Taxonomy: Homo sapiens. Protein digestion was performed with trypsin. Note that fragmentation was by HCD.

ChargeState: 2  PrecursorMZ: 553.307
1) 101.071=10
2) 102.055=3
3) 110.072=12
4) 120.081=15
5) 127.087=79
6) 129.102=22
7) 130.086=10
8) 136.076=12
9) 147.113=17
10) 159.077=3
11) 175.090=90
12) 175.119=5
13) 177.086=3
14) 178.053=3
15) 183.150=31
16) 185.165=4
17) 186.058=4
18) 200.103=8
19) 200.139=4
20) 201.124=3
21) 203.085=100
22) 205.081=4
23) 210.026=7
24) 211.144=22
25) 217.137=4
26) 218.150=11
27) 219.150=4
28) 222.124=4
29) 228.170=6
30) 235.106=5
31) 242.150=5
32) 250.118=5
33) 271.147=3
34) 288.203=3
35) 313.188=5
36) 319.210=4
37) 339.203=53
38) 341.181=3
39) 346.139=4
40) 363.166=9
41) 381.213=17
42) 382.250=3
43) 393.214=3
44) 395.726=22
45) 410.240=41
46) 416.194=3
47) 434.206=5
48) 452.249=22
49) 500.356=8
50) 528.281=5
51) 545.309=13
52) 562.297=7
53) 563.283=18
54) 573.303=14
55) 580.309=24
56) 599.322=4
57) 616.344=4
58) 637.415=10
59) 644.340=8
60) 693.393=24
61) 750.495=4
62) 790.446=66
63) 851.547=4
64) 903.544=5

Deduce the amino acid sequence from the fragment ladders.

Precursor m/z = 553.307, charge = 2+, neutral mass = 1104.599 Da.

Start at 19.018 (water plus a proton) and follow the y series from the C-terminus:
y1 147.113: +128.095 = K
y2 218.150: +71.037 = A
y3 381.213: +163.063 = Y
y4 452.249: +71.036 = A
y5 580.309: +128.060 = Q
y6 693.393: +113.084 = L/I
y7 790.446: +97.053 = P
How far from the last y ion to MH+? 315.16 = unidentified residues

Sequence with mass gaps: [315.16 Da]PLQAYAK. L stands for leucine or isoleucine, which have the same mass.

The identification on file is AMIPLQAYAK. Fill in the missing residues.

AMI accounts for the 315.16 gap (calc. 315.162).
Total: 1104.600 Da calculated, 1104.599 Da from the precursor.

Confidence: 0.99
Peak labels: 101.071 is Imm-Q, 129.102 is y1-H2O, 130.086 is y1-NH3, 136.076 is Imm-Y, 147.113 is y1, 175.090 is a2, 183.150 is int. IP-CO, 200.103 is int. QA, 200.139 is y2-H2O, 201.124 is y2-NH3, 203.085 is b2, 211.144 is int. IP, 218.150 is y2, 235.106 is int. AY, 242.150 is int. LQ, 313.188 is int. LQA, 339.203 is int. PLQ, 363.166 is int. QAY, 381.213 is y3, 395.726 is y7++, 410.240 is int. PLQA, 434.206 is int. QAYA, 452.249 is y4, 563.283 is y5-NH3, 573.303 is int. PLQAY, 580.309 is y5, 644.340 is int. PLQAYA, 693.393 is y6, 790.446 is y7